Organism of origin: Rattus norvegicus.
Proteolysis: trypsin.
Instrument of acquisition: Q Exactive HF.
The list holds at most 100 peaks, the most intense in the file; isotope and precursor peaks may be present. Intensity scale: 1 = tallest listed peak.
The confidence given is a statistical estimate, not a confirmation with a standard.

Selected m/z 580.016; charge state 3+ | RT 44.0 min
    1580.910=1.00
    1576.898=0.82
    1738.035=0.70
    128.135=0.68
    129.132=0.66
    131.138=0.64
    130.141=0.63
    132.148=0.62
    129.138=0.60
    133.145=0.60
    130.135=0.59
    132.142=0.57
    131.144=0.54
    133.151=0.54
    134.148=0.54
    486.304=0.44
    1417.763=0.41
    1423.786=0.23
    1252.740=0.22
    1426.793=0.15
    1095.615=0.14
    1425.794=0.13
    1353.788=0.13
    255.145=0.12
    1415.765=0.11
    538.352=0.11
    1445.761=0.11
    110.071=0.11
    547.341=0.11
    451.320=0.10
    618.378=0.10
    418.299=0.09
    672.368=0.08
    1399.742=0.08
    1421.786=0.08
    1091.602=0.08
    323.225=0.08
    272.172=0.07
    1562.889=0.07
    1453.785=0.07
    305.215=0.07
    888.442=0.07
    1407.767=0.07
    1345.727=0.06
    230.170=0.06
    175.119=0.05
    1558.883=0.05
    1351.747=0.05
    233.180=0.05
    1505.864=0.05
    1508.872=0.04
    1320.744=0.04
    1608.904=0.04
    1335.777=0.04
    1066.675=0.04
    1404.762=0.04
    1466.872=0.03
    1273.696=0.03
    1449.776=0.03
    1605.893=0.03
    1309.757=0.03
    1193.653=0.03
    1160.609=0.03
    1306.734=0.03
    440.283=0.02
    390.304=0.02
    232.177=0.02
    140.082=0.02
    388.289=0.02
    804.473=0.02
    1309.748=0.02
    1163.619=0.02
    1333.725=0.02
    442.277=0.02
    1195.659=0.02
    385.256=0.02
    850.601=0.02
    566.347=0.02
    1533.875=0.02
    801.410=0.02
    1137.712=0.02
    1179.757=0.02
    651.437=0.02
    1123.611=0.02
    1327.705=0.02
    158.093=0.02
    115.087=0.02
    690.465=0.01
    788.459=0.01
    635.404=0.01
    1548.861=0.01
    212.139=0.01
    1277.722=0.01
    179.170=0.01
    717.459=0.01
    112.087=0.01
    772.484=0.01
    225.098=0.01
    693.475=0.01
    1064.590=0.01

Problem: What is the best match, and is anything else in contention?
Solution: [+304.2071]-LK[+304.2071]SEADTLPR
Posterior probability: 0.99

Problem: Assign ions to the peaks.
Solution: 112.087 is imm. R-NH3, 128.135 is reporter ion, 129.132 is reporter ion, 129.138 is reporter ion, 130.135 is reporter ion, 130.141 is reporter ion, 131.138 is reporter ion, 131.144 is reporter ion, 132.142 is reporter ion, 132.148 is reporter ion, 133.145 is reporter ion, 133.151 is reporter ion, 134.148 is reporter ion, 158.093 is y1-NH3, 175.119 is y1, 255.145 is y2-NH3, 272.172 is y2, 305.215 is tag ion, 385.256 is y3, 390.304 is a1, 418.299 is b1, 486.304 is y4, 672.368 is y6, 801.410 is y7, 850.601 is b2, 888.442 is y8, 1066.675 is b4, 1137.712 is b5, 1252.740 is b6, 1320.744 is y9, 1335.777 is b7-H2O, 1353.788 is b7, 1466.872 is b8, 1738.035 is p

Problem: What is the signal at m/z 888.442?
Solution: m/z 888.442 corresponds to y8, i.e. the last 8 residues (SEADTLPR), charge 1+.

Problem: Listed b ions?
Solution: b1, b2, b4, b5, b6, b7 and b8.

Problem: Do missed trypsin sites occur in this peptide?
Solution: After K2; 1 in total.

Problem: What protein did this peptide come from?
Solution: Hepatic and glial cell adhesion molecule (Hepacam, A0A8I6B3X3), residues 291 to 300.